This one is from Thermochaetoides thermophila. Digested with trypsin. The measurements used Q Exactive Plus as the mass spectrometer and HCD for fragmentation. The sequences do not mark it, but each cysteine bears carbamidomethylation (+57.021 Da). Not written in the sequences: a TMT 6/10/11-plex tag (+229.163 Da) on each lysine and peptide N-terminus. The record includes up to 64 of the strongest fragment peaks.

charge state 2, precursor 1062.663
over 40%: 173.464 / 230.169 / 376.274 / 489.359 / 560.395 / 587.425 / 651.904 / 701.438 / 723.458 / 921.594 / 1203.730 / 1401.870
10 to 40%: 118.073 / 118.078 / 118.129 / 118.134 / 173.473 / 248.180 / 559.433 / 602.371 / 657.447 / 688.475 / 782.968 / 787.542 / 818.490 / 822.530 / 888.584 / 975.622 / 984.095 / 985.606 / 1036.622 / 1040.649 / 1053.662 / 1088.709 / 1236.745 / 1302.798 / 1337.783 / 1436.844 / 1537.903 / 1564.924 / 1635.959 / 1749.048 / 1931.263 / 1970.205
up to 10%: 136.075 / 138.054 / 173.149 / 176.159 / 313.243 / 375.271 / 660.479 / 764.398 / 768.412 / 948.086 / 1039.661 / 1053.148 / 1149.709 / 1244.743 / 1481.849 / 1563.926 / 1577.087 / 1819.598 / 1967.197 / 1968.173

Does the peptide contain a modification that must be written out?
Modifications to report: none.

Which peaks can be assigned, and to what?
y1 (376.274), y2 (489.359), y3 (560.395), y4 (723.458), y5 (822.530), y6 (921.594), y7 (1036.622), y8 (1149.709), y9 (1236.745), y10 (1337.783), y11 (1436.844), y12 (1537.903), b1 (587.425), b2 (688.475), b3 (787.542), b4 (888.584), b5 (975.622), b6 (1088.709), b7 (1203.730), b7++ (602.371), b8 (1302.798), b8++ (651.904), b9 (1401.870), b9++ (701.438), b10 (1564.924), b10++ (782.968), b11 (1635.959), b11++ (818.490), b12 (1749.048), a1 (559.433), a2 (660.479), precursor-H2O++ (1053.662), Imm-Y (136.075), cleaved tag (230.169)

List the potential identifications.
1. KTVTSLDVVYALK, near certain

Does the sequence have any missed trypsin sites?
Missed sites: 1, after K1.

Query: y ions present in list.
y1, y2, y3, y4, y5, y6, y7, y8, y9, y10, y11 and y12.

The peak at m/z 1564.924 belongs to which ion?
m/z 1564.924 is identified as b10, representing the first 10 residues (KTVTSLDVVY), charge 1+.

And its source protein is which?
Histone H4 (CTHT_0002990, G0RZH6, Chaetomium thermophilum), residues 80 to 92.